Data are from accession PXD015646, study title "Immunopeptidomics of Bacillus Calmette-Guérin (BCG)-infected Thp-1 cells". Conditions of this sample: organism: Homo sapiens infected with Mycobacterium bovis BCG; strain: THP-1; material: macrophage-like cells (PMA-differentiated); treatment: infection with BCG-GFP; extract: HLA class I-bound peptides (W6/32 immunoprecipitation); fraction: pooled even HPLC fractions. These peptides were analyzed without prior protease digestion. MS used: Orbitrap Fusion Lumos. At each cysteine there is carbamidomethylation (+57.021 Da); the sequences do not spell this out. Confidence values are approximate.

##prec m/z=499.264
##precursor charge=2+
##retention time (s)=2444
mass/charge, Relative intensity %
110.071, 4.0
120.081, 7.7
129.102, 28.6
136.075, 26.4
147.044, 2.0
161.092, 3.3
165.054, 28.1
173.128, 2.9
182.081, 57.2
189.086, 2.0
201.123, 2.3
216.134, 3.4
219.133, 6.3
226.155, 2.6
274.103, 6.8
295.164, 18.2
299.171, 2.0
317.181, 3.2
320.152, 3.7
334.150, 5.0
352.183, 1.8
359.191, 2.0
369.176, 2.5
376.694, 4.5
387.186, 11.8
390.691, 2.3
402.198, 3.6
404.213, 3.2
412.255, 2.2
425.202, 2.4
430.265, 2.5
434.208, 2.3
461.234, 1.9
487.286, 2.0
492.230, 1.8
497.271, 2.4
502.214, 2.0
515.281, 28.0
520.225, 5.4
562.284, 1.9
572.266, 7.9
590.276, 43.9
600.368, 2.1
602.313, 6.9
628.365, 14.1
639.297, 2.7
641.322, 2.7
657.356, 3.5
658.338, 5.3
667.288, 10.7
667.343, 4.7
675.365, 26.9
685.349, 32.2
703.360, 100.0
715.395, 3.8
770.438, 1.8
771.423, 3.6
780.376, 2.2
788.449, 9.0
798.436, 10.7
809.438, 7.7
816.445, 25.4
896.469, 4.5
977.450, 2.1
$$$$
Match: TSKSGEILY
Confidence: very strong
Formula: C44H72N10O16; Calculated mass: 996.5128 Da; Explained intensity: 65%; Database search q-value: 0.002; Protein: 1,4-alpha-glucan-branching enzyme (GBE1, Q04446); Protein positions: 147-155
Peaks accounted for:
182.081: y1
295.164: y2
809.438: y7
896.469: y8
189.086: b2
317.181: b3
404.213: b4
461.234: b5
590.276: b6
703.360: b7
352.183: b7++
816.445: b8
299.171: b3-H2O
387.186: b4-NH3
572.266: b6-H2O
685.349: b7-H2O
798.436: b8-H2O
161.092: a2
562.284: a6
675.365: a7
788.449: a8
216.134: int. SK
274.103: int. SGE
402.198: int. KSGE
136.075: immonium Y